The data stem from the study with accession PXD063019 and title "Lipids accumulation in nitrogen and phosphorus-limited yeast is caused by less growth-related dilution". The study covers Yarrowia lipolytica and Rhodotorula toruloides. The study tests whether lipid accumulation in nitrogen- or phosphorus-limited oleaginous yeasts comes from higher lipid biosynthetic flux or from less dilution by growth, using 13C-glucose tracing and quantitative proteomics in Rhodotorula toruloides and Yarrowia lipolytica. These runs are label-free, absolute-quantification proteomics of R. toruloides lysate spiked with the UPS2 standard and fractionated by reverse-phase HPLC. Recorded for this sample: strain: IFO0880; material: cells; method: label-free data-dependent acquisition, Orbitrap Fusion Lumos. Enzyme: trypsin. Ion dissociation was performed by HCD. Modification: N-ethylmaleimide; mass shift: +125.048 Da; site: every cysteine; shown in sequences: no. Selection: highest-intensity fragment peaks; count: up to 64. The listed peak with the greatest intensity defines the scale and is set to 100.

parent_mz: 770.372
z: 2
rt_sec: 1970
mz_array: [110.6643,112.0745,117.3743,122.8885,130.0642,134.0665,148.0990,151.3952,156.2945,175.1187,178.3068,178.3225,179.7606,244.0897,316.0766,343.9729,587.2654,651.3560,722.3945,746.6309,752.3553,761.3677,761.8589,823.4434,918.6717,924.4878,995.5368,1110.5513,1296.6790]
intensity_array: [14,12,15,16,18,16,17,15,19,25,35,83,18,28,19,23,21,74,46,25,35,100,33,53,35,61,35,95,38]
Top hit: QDSVDATTAPELHR - firm, 99%
Modifications: none
Matched intensity: 50%
Bonds covered: 7 of 13
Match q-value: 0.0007
Precursor neutral mass: 1538.729 Da
Order not shown by the fragments: Q1-D2, S3-V4, D5-A6, P10-H13
Annotated peaks:
m/z 761.3677: parent-H2O^2
m/z 1110.5513: y_10
m/z 651.3560: y_5
m/z 924.4878: y_8
m/z 823.4434: y_7
m/z 722.3945: y_6
m/z 761.8589: parent-NH3^2
m/z 244.0897: b_2
m/z 175.1187: y_1